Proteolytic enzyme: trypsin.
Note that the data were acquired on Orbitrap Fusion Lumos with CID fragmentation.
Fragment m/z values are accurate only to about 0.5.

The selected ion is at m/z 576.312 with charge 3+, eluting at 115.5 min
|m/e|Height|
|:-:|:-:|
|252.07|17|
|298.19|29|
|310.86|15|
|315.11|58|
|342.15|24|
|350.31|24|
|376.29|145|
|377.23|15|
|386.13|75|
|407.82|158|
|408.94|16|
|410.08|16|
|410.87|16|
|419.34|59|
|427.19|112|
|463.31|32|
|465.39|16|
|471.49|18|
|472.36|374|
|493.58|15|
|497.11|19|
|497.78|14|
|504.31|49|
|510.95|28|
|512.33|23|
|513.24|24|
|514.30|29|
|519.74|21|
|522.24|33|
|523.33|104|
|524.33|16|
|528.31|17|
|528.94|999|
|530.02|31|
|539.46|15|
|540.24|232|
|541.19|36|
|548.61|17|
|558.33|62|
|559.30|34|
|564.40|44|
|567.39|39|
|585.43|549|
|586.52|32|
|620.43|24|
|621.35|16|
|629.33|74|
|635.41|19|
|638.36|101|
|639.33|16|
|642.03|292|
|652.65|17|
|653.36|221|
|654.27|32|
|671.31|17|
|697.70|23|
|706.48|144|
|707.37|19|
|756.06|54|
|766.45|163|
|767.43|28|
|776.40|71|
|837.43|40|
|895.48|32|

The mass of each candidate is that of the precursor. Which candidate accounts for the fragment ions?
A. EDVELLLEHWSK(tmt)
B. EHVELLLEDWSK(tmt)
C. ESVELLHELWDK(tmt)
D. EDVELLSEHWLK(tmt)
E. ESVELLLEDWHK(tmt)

Best fit: E

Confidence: near certain
Interpreted peaks: 298.19 (b3-H2O), 376.29 (y1), 377.23 (y1 iso1), 407.82 (y4(2+)), 427.19 (b4-H2O), 472.36 (y5(2+)), 513.24 (y2), 528.94 (y6(2+)), 540.24 (b5-H2O), 541.19 (b5-H2O iso1), 558.33 (b5), 585.43 (y7(2+)), 642.03 (y8(2+)), 653.36 (b6-H2O), 654.27 (b6-H2O iso1), 706.48 (y9(2+)), 756.06 (y10(2+)), 766.45 (b7-H2O), 767.43 (b7-H2O iso1), 895.48 (b8-H2O)